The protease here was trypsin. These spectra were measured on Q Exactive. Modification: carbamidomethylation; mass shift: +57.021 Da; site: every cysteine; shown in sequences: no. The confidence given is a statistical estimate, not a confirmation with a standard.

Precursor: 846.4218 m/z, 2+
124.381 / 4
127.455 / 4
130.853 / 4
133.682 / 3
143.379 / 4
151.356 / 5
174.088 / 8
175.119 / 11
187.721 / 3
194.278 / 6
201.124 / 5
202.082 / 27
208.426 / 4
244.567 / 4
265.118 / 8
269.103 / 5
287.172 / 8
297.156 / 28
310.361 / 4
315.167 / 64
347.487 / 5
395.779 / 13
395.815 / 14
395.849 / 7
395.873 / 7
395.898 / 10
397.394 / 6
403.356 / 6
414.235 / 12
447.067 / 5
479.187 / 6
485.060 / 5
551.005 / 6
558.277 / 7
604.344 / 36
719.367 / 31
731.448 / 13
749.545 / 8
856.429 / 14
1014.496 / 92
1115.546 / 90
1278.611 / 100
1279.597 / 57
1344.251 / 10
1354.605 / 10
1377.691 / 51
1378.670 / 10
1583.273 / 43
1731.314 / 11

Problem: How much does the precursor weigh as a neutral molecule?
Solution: Result 1690.829 Da; calc: (m/z − 1.00728) × 2.

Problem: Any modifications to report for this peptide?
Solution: No, there is none to report.

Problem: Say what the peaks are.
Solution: [(174.088, "a2"), (175.119, "y1"), (201.124, "int. SI"), (202.082, "b2"), (265.118, "int. YT"), (287.172, "a3"), (297.156, "b3-H2O"), (315.167, "b3"), (414.235, "b4"), (558.277, "y10^2+"), (604.344, "y5"), (719.367, "y6"), (856.429, "y7"), (1014.496, "y9"), (1115.546, "y10"), (1278.611, "y11")]

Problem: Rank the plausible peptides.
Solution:
  NSIVYTGTHDNTTLR: secure